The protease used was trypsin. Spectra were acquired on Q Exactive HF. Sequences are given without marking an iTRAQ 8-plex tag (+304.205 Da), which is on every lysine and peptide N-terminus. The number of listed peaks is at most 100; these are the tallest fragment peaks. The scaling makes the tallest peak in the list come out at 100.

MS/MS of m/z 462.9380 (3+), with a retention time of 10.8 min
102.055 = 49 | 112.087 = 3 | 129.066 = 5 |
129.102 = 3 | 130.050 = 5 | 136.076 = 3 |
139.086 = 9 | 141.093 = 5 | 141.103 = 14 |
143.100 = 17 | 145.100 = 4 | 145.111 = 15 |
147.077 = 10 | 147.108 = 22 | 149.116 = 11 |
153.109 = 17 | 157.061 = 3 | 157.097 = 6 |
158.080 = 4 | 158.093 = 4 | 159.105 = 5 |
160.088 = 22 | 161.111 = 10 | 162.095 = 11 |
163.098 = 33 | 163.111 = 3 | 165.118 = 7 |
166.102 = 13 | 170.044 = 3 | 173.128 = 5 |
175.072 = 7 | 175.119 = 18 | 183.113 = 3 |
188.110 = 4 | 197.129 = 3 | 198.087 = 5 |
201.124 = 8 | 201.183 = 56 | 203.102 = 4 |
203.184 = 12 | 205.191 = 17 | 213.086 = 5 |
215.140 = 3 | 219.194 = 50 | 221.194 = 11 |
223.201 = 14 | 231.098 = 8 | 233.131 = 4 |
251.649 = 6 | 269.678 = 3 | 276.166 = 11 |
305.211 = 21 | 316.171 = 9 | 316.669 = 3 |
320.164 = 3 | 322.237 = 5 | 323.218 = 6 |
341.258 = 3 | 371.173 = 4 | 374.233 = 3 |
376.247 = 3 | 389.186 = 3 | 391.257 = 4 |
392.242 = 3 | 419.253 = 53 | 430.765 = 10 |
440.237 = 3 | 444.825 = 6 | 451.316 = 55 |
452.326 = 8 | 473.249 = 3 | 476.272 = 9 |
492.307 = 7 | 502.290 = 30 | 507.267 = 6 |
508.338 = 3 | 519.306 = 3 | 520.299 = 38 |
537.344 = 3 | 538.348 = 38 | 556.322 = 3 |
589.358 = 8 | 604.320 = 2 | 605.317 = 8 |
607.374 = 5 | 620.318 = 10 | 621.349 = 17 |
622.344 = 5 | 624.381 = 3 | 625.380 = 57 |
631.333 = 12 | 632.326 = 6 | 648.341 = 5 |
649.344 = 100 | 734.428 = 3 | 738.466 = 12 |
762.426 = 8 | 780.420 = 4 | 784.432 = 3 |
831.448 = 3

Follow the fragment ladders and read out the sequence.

The neutral mass calculated from the precursor m/z 462.9380 and charge 3+ is 1385.792 Da.

y series, read from the C-terminus, starting from water plus a proton (19.018):
y1 451.316: +432.298 = K(+304.21)
y2 538.348: +87.032 = S
y3 625.380: +87.032 = S
y4 738.466: +113.086 = L/I
Step from the last y ion to MH+: 648.33 = a stretch of undetermined residues

b ions in order from the N-terminus, measured from a proton (1.007):
b1 419.253: +418.246 = N with the terminal +304.21
b2 520.299: +101.046 = T
b3 649.344: +129.045 = E
b4 762.426: +113.082 = L/I
From the end of the b ladder to the whole peptide (MH+, less water): 606.36 = a stretch of undetermined residues

We match the spectrum to NTEISSK, calculated mass 1385.798 Da. The masses do not tell L from I, so that choice is not read from the ladders.

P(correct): 99%
Peak annotations: 102.055 (imm(E)); 269.678 (y2 2+); 305.211 (tag ion); 391.257 (a1); 419.253 (b1); 451.316 (y1); 476.272 (y6-NH3 2+); 492.307 (a2); 502.290 (b2-H2O); 520.299 (b2); 538.348 (y2); 607.374 (y3-H2O); 621.349 (a3); 625.380 (y3); 631.333 (b3-H2O); 649.344 (b3); 734.428 (a4); 738.466 (y4); 762.426 (b4); 831.448 (b5-H2O)